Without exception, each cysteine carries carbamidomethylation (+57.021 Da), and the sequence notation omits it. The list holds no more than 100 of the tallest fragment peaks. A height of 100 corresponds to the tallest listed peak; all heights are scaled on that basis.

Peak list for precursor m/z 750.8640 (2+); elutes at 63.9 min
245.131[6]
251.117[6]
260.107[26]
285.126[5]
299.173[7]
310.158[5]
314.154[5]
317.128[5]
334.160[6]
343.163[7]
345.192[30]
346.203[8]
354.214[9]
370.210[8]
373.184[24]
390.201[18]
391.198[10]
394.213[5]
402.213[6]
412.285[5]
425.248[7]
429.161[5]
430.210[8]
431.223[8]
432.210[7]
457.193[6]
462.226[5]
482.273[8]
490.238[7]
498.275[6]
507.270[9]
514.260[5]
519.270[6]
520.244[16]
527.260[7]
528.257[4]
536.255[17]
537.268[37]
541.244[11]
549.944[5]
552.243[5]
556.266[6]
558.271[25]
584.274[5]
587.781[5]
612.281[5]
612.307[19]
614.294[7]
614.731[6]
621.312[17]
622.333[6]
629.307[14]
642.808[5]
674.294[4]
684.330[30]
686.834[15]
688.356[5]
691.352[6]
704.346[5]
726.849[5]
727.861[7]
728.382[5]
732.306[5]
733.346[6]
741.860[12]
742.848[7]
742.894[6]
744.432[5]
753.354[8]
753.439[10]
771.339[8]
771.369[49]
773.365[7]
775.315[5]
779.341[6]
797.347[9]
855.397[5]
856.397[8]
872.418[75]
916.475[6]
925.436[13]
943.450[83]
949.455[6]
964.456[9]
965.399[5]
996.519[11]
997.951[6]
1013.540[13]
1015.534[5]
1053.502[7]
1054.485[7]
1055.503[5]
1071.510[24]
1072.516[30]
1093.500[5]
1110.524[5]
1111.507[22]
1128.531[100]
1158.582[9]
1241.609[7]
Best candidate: AGMLGQATSFFNEK, probability 0.99
Modified residues: none
Elemental formula: C66H101N17O21S
Intensity explained: 67%
Cleavages seen: 10 of 13
Observed mass: 1499.713 Da
Peak assignments: 245.131 -> internal ML | 260.107 -> b3 | 299.173 -> internal LGQ | 345.192 -> a4 | 370.210 -> internal LGQA | 373.184 -> b4 | 390.201 -> y3 | 430.210 -> b5 | 520.244 -> y4-NH3 | 527.260 -> y9-H2O²⁺ | 536.255 -> y9²⁺ | 537.268 -> y4 | 541.244 -> b6-NH3 | 556.266 -> y10-NH3²⁺ | 558.271 -> b6 | 612.281 -> b7-NH3 | 612.307 -> y11-H2O²⁺ | 621.312 -> y11²⁺ | 629.307 -> b7 | 684.330 -> y5 | 686.834 -> y12²⁺ | 741.860 -> precursor-H2O²⁺ | 753.354 -> y6-H2O | 771.369 -> y6 | 855.397 -> y7-NH3 | 872.418 -> y7 | 925.436 -> y8-H2O | 943.450 -> y8 | 964.456 -> b10 | 1053.502 -> y9-H2O | 1054.485 -> y9-NH3 | 1071.510 -> y9 | 1072.516 -> y9+i | 1093.500 -> b11-H2O | 1110.524 -> y10-H2O | 1111.507 -> b11 | 1128.531 -> y10 | 1241.609 -> y11

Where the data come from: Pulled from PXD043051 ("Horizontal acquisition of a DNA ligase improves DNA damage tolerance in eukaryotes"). The sample was sourced from Adineta vaga. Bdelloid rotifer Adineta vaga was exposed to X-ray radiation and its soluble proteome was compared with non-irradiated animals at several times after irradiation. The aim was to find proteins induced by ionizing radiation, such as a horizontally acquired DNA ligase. Experimental condition: material: whole animal soluble protein extract. Proteins were subjected to digestion with trypsin. Source instrument: timsTOF Pro.